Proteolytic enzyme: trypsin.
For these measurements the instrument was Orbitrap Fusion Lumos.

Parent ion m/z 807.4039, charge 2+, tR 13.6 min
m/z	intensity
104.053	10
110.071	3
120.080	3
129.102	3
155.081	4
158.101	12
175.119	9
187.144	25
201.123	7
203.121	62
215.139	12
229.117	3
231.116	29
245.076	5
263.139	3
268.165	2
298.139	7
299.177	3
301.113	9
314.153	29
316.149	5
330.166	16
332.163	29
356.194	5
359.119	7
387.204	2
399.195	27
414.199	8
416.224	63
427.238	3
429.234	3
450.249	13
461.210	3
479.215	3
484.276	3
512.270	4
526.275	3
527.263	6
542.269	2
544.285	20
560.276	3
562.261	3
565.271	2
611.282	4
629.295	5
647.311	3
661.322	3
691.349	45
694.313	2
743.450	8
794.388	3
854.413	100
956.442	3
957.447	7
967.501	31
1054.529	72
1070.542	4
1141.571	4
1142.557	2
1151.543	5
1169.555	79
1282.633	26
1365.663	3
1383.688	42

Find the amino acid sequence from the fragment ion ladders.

The precursor's neutral mass is 1612.793 Da, given m/z 807.4039 and charge 2+.

The y ladder begins at 19.018 (water plus a proton) and is read from the C-terminus:
y1 175.119: +156.101 = R
y ion 416.224: +241.105 = a gap that this step does not resolve
y ion 544.285: +128.061 = Q
y ion 691.349: +147.064 = F
y ion 854.413: +163.064 = Y
y ion 967.501: +113.088 = L/I
y ion 1054.529: +87.028 = S
y ion 1169.555: +115.026 = D
y ion 1282.633: +113.078 = L/I
y ion 1383.688: +101.055 = T
Between the last y ion and the whole peptide (MH+): 230.11 = a mass that would fit M + V

b-ion ladder, read starting at the N-terminus, from a single proton (1.007):
b2 231.116: +230.109 = a mass that would fit E + T, or M + V
b3 332.163: +101.047 = T
b5 560.276: +228.113 = a mass that would fit D + L/I, or E + V, or M + P
b6 647.311: +87.035 = S

So far the sequence reads [230.109 Da]TLDSLYFQ[241.105 Da]R, with masses in place of the unread parts. Read L as L or I.

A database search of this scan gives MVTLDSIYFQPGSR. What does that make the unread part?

MV accounts for the 230.109 gap (calc. 230.109).
PGS accounts for the 241.105 gap (calc. 241.106).
Whole peptide: calculated 1612.792 Da, measured 1612.793.

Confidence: 99%
Labelled peaks: y(1) at 175.119, y(4) at 416.224, y(5) at 544.285, y(6) at 691.349, y(7) at 854.413, y(8) at 967.501, y(9) at 1054.529, y(10) at 1169.555, y(11) at 1282.633, y(12) at 1383.688, b(2) at 231.116, b(3) at 332.163, b(5) at 560.276, b(6) at 647.311, y(4)-NH3 at 399.195, y(5)-H2O at 526.275, y(5)-NH3 at 527.263, y(10)-H2O at 1151.543, y(12)-H2O at 1365.663, b(3)-H2O at 314.153, b(4)-H2O at 427.238, b(5)-H2O at 542.269, b(6)-H2O at 629.295, a(2) at 203.121, PG internal at 155.081, TL-CO internal at 187.144, VT internal at 201.123, TL internal at 215.139, LD internal at 229.117, LDS-H2O internal at 298.139, LDS internal at 316.149, TLD internal at 330.166, VTLD internal at 429.234, DSIY internal at 479.215, immonium M at 104.053, immonium F at 120.080